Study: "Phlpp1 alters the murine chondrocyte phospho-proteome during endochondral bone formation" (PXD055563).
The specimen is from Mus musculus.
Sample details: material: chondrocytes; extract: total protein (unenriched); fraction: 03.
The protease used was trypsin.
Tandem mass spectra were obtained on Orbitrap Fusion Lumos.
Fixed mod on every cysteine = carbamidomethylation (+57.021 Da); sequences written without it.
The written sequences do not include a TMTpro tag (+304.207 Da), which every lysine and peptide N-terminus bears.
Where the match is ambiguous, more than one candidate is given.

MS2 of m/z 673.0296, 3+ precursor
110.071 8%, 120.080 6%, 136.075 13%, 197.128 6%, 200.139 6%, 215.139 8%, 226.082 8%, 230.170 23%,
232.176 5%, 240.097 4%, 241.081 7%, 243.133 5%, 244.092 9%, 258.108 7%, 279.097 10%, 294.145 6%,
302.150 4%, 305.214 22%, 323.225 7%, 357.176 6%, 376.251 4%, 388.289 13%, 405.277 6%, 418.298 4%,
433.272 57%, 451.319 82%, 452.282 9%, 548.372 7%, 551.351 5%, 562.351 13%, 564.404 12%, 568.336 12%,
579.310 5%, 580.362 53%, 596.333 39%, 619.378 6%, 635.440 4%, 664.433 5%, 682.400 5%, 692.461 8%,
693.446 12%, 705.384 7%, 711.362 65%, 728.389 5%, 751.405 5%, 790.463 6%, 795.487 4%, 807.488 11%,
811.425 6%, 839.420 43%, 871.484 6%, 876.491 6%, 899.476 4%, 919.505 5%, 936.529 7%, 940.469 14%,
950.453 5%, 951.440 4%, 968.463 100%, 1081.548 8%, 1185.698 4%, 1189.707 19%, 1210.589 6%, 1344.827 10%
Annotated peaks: [(136.075, "imm Y"), (215.139, "internal EI-CO"), (240.097, "internal QE-H2O"), (243.133, "internal EI"), (244.092, "internal DQ"), (258.108, "internal QE"), (279.097, "internal YD"), (305.214, "tag ion"), (357.176, "internal IEN"), (405.277, "a(1)"), (433.272, "b(1)"), (451.319, "y(1)"), (562.351, "y(2)-H2O"), (568.336, "a(2)"), (579.310, "b(2)-NH3"), (580.362, "y(2)"), (596.333, "b(2)"), (693.446, "y(3)"), (711.362, "b(3)"), (790.463, "y(4)-NH3"), (807.488, "y(4)"), (811.425, "a(4)"), (839.420, "b(4)"), (919.505, "y(5)-NH3"), (936.529, "y(5)"), (940.469, "a(5)"), (950.453, "b(5)-H2O"), (951.440, "b(5)-NH3"), (968.463, "b(5)"), (1081.548, "b(6)"), (1210.589, "b(7)")]
Sequences that fit:
1. QYDQEIENLEK (prob. 99%)
Modifications: only the fixed ones
Molecular formula: C76[13C]14H143N17[15N]4O30
Theoretical neutral mass: 2016.0661 Da
Backbone bonds with an ion: 10 of 10
Organism: Mus musculus
Observed mass: 2016.067 Da
Residues the ladder does not order: none